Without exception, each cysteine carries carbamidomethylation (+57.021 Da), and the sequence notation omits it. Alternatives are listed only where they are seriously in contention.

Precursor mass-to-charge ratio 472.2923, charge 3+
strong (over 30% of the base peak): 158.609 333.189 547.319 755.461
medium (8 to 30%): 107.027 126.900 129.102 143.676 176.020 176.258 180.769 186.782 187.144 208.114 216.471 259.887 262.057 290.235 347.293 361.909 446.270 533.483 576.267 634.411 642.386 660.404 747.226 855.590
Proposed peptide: KLLTGELLTLASR 0.90
Modified residues: none
Elemental formula: C63H115N17O19
Monoisotopic mass: 1413.8555 Da
Error: -0.3 ppm
Share of listed intensity explained: 47%
Bonds covered: 5 of 12
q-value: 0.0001
Taxon: Escherichia coli
Residues whose order the peaks leave open: K1-E6, A11-R13
Annotated peaks: 333.189: y3, 446.270: y4, 547.319: y5, 660.404: y6, 642.386: b6, 755.461: b7

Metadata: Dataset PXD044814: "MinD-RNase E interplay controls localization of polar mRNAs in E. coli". Sample: Escherichia coli. Sample details: strain: chi1488 (minicell-producing); material: minicells (cell poles); extract: anti-GFP pull-down of MS2-GFP-bound RNA, on-bead tryptic digest. Digestion enzyme: trypsin. The mass spectrometer used for acquisition was Q Exactive Plus. Peaks come from MaxQuant's processed lists, in which most multiply charged fragments are given as 1+.